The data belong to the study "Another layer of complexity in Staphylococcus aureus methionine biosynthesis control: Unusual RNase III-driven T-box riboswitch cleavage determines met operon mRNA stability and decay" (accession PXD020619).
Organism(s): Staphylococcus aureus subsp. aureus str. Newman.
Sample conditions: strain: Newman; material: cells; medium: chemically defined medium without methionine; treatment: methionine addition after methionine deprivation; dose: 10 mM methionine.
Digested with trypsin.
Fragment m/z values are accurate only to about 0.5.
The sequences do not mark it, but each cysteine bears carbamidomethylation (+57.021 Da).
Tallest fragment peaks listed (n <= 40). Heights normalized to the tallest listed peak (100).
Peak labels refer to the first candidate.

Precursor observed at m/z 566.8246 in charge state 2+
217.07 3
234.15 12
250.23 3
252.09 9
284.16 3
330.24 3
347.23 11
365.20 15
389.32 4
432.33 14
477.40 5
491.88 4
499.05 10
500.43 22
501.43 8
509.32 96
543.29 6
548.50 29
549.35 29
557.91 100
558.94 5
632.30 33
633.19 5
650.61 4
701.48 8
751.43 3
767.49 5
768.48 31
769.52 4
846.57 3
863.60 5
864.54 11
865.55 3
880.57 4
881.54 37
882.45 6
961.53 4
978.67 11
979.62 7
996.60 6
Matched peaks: {"432.33": "y3 +YNK[+8.0142]", "632.30": "y5 +AE", "768.48": "y6 +K[+8.0142]", "881.54": "y7 +L", "509.32": "y8++ +K[+8.0142]", "252.09": "b2 +DK[+8.0142]", "365.20": "b3 +L", "501.43": "b4 +K[+8.0142]", "701.48": "b6 +AE", "864.54": "b7 +Y", "978.67": "b8 +N", "543.29": "y4-H2O", "751.43": "y6-NH3", "863.60": "y7-H2O", "500.43": "y8-H2O++", "234.15": "b2-H2O", "347.23": "b3-H2O", "846.57": "b7-H2O", "961.53": "b8-NH3", "557.91": "prec-H2O++", "633.19": "y5 13C", "769.52": "y6 13C", "865.55": "b7 13C", "882.45": "y7 13C", "979.62": "b8 13C"}
Leading candidate: DK[+8.0142]LK[+8.0142]AEYNK[+8.0142] 99%
Formula: C31[13C]18H81N7[15N]6O16
Calculated mass: 1131.6350 Da
Precursor error: -0.3 ppm
Share of listed intensity explained: 80%
Bonds covered: 7 of 8
Protein: Uncharacterized protein (NWMN_1645, A0A0H3K8U0)
Residues: 29-37